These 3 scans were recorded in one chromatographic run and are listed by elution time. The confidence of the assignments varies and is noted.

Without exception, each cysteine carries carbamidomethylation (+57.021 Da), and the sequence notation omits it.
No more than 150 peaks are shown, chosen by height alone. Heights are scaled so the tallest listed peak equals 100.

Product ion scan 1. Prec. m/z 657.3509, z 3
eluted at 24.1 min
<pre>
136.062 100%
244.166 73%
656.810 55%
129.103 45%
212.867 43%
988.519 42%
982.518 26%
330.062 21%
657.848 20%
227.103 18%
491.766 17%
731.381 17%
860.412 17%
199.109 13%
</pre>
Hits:
  KFSRPDEKPEVEAAAAPK (35%)
What each peak is: 129.10 -> y1-H2O; 199.11 -> internal PE-CO; 227.10 -> internal PE; 244.17 -> y2; 491.77 -> y10++; 731.38 -> b6; 860.41 -> b7; 982.52 -> y10; 988.52 -> b8

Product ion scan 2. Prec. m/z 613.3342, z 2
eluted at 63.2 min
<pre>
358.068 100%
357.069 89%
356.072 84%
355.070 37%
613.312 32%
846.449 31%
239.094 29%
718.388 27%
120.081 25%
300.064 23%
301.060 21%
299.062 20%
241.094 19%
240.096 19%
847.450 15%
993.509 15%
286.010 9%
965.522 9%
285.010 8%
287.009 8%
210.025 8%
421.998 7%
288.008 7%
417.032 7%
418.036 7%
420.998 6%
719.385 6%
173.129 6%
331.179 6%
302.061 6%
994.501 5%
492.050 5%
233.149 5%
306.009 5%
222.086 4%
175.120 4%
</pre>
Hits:
  RLYLGDQFTL (75%)
What each peak is: 120.08 -> immonium F; 233.15 -> y2; 718.39 -> b6; 719.39 -> b6 13C; 846.45 -> b7; 847.45 -> b7 13C; 965.52 -> a8; 993.51 -> b8

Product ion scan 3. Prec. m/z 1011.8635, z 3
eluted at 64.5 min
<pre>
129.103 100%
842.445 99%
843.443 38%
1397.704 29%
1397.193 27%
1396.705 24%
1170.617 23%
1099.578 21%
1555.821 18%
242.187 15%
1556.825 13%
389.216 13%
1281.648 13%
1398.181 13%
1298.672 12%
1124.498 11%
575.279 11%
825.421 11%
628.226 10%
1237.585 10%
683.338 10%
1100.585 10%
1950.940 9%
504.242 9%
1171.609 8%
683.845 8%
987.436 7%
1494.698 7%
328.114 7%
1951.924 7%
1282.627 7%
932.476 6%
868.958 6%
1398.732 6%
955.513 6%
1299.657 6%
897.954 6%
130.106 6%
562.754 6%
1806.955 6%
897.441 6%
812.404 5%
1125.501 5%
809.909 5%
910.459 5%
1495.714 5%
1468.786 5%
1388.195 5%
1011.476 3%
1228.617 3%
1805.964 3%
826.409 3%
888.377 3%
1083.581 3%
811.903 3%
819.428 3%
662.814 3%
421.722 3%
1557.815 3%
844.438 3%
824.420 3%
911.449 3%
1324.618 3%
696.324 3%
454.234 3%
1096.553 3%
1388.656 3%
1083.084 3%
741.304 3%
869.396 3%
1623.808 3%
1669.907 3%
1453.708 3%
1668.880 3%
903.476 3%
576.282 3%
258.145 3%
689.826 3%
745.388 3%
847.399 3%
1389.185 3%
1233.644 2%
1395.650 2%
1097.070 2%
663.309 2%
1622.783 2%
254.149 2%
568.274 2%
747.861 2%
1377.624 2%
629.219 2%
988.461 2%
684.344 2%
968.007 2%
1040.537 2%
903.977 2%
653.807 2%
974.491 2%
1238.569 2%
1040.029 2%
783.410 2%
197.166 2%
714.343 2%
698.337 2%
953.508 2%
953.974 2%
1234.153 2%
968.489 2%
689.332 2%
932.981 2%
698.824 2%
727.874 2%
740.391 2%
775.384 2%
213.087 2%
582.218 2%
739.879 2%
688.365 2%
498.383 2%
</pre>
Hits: unassigned

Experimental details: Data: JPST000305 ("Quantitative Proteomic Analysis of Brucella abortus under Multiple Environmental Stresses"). The sample analysed here came from Brucella abortus. Sample conditions: strain: 104-M; material: cells. Enzyme used for proteolysis: trypsin. The mass spectrometer was Q Exactive.